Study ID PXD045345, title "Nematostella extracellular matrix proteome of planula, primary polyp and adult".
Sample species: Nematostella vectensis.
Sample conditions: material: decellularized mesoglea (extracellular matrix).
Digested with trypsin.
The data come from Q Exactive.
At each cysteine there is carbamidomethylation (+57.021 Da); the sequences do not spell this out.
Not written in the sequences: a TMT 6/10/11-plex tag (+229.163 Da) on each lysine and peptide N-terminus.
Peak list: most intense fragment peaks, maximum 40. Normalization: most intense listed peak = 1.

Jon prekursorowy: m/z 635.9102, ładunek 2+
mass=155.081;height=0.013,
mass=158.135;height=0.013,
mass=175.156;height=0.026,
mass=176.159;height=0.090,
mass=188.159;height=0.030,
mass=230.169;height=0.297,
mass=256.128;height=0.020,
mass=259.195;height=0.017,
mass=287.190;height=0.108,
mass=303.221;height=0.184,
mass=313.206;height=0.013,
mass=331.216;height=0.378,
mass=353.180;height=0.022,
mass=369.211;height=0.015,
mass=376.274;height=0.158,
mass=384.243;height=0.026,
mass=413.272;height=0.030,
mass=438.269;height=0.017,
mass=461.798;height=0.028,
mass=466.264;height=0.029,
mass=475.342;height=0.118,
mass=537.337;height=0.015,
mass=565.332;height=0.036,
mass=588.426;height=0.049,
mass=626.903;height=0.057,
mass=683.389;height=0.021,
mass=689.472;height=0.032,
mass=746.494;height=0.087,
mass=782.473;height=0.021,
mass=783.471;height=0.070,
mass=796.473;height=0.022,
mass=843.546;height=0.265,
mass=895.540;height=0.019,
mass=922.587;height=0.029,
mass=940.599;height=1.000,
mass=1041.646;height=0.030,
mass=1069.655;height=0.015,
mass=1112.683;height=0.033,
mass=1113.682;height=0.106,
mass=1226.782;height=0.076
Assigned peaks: y1 = 376.274 | y2 = 475.342 | y3 = 588.426 | y4 = 689.472 | y5 = 746.494 | y6 = 843.546 | y7 = 940.599 | b1 = 331.216 | b5 = 683.389 | b6 = 796.473 | b7 = 895.540 | y6-H2O²⁺ = 413.272 | y7-H2O = 922.587 | y7-H2O²⁺ = 461.798 | a1 = 303.221 | p-H2O²⁺ = 626.903 | int. PG = 155.081 | int. PGT = 256.128 | int. PPGT = 353.180 | int. PGTI = 369.211 | int. PPGTI = 466.264 | int. PPGTIV = 565.332 | cleaved tag = 230.169
Call: TPPGTIVK [90%]; TPPGTLVK [5%]
These differ only by I and L, which have the same mass.
PTMs: only the fixed ones | Elemental formula: C53[13C]8H105N11[15N]2O15 | Monoisotopic mass: 1269.8062 Da | Share of listed intensity explained: 80% | Bond coverage: 7 of 7 | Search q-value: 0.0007